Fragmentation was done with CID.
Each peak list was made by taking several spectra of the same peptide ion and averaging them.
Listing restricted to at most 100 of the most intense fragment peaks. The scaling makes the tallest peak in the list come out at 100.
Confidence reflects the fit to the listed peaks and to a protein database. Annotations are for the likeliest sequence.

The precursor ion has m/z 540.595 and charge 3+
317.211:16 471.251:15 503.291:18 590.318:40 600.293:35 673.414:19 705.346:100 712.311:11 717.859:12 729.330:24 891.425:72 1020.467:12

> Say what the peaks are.
317.211 -> y3+ | 503.291 -> y4+ | 590.318 -> y5+ | 705.346 -> y6+ | 891.425 -> y7+ | 1020.467 -> y8+ | 471.251 -> b4+ | 600.293 -> b5+ | 729.330 -> b6+ | 712.311 -> b6-NH3+

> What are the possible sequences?
TQLQEEWDSWVAK - 99%

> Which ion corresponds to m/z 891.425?
m/z 891.425 is due to y7+, that is, the last 7 residues (WDSWVAK), charge 1+.

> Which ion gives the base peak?
The m/z 705.346 peak is y6+, meaning the last 6 residues (DSWVAK), charge 1+.